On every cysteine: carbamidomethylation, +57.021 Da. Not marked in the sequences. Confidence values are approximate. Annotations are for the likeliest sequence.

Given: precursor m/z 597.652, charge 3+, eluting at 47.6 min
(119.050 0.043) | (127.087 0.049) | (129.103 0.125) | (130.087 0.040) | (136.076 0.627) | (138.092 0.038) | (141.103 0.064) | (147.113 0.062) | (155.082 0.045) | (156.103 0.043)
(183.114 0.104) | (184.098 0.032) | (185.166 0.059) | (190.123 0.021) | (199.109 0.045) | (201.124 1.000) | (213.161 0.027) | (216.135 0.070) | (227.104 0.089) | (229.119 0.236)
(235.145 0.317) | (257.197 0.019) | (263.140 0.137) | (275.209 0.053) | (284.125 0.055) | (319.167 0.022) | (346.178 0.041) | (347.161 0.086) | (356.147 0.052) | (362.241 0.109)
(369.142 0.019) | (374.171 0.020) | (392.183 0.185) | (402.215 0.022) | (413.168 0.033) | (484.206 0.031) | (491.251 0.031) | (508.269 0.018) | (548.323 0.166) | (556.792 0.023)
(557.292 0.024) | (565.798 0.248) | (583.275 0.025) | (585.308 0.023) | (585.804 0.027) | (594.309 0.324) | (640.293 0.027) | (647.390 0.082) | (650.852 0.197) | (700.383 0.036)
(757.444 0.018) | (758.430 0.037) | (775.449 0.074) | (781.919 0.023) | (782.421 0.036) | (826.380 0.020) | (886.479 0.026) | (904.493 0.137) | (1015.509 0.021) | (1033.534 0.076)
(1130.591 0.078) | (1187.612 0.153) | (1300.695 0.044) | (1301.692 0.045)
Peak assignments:
- 147.113: y1
- 275.209: y2
- 362.241: y3
- 548.323: y4
- 647.390: y5
- 775.449: y6
- 904.493: y7
- 1033.534: y8
- 1130.591: y9
- 565.798: y9++
- 1187.612: y10
- 594.309: y10++
- 1300.695: y11
- 650.852: y11++
- 700.383: y12++
- 781.919: y13++
- 229.119: b2
- 392.183: b3
- 491.251: b4
- 129.103: y1-H2O
- 130.087: y1-NH3
- 257.197: y2-H2O
- 757.444: y6-H2O
- 758.430: y6-NH3
- 886.479: y7-H2O
- 508.269: y8-H2O++
- 556.792: y9-H2O++
- 585.308: y10-H2O++
- 374.171: b3-H2O
- 201.124: a2
- 127.087: int. GP-CO
- 155.082: int. GP
- 185.166: int. VL-CO
- 199.109: int. PE-CO
- 213.161: int. VL
- 216.135: int. SK
- 227.104: int. PE
- 235.145: int. YV-CO
- 263.140: int. YV
- 284.125: int. GPE
- 356.147: int. PEE
- 402.215: int. WSK
- 413.168: int. GPEE
- 484.206: int. PEEQ
- 583.275: int. PEEQV
- 136.076: imm Y
- 557.292: y9-H2O++ 13C
- 585.804: y10-H2O++ 13C
- 782.421: y13++ 13C
- 1301.692: y11 13C
ID: DLYVLGPEEQVWSKK
Match probability: 99%
Other candidates: none close
Formula: C83H127N19O25
Monoisotopic mass: 1789.9251 Da
Intensity explained: 90%
Source protein: Kelch-like protein 34 (KLHL34, Q8N239)
Residues: 495-509
Neutral mass: 1789.934 Da
Order taken from the database: D1-L2

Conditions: Derived from Homo sapiens. Protease used: trypsin. Fragmented by HCD.